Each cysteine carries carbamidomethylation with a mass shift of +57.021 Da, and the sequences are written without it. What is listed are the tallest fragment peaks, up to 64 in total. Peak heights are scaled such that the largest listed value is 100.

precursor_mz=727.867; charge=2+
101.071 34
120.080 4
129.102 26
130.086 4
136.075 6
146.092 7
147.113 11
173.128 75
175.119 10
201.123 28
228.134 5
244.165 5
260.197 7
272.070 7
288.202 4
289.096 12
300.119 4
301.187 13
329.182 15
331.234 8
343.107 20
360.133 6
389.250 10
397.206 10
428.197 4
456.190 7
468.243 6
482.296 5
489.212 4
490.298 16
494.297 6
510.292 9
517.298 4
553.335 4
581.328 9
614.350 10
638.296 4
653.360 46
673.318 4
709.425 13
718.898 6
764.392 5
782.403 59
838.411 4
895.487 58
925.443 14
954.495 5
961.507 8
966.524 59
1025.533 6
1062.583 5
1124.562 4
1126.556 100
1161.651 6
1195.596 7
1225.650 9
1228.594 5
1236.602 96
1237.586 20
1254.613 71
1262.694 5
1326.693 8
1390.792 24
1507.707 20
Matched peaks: 175.119 = y1 +R | 288.202 = y2 +L | 389.250 = y3 +T | 490.298 = y4 +T | 653.360 = y5 +Y | 782.403 = y6 +E | 895.487 = y7 +L | 966.524 = y8 +A | 1126.556 = y9 +C | 1254.613 = y10 +Q | 201.123 = b2 +TV | 329.182 = b3 +Q | 489.212 = b4 +C | 764.392 = y6-H2O | 1236.602 = y10-H2O | 1237.586 = y10-NH3 | 173.128 = a2 | 301.187 = a3 | 228.134 = internal VQ | 289.096 = internal QC | 360.133 = internal QCA | 101.071 = imm. Q | 136.075 = imm. Y
Peptide call: TVQCALEYTTLR
Confidence: high, 99%
Alternative assignments: none close
Molecular formula: C62H103N17O21S
Monoisotopic mass: 1453.7235 Da
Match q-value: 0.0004
Precursor neutral mass: 1453.719 Da
Order not fixed by the main ion series: T1-V2

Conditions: The sample comes from Nicotiana benthamiana. Enzymatic digestion was performed using trypsin. Where isotope peaks gave a fragment's charge, it was converted to its singly charged m/z.